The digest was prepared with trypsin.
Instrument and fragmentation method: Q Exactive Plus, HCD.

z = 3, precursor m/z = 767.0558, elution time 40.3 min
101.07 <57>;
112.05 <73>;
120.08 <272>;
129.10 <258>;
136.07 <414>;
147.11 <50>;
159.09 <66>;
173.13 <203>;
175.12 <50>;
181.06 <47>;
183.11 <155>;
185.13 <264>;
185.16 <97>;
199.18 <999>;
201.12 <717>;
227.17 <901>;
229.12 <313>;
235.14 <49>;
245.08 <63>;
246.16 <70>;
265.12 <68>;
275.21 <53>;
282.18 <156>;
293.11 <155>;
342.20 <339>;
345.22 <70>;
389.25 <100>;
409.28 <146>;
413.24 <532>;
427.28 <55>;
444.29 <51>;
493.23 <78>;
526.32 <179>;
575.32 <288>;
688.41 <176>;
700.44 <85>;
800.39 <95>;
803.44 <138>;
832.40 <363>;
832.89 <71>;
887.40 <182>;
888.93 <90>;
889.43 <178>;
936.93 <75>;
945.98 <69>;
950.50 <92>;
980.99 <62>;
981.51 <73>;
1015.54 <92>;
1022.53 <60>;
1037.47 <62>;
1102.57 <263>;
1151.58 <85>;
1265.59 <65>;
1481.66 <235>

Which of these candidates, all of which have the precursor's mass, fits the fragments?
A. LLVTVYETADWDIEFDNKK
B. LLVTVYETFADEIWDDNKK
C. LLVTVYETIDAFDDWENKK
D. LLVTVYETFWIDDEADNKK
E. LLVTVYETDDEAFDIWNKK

E. How many b and y ions does each candidate match? 7 for A, 7 for B, 7 for C, 8 for D and 11 for E.

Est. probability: 99%
What each peak is: 147.11 = y1; 275.21 = y2; 389.25 = y3; 575.32 = y4; 688.41 = y5; 803.44 = y6; 950.50 = y7; 1265.59 = y10; 1481.66 = y12; 887.40 = y14 2+; 936.93 = y15 2+; 227.17 = b2; 427.28 = b4; 129.10 = y1-H2O; 409.28 = b4-H2O; 199.18 = a2; 173.13 = internal-VT-CO; 183.11 = internal-VT-H2O; 201.12 = internal-VT; 229.12 = internal-DI; 245.08 = internal-DE; 265.12 = internal-YE-CO; 293.11 = internal-YE; 493.23 = internal-TVYE; 120.08 = Imm-F; 136.07 = Imm-Y; 159.09 = Imm-W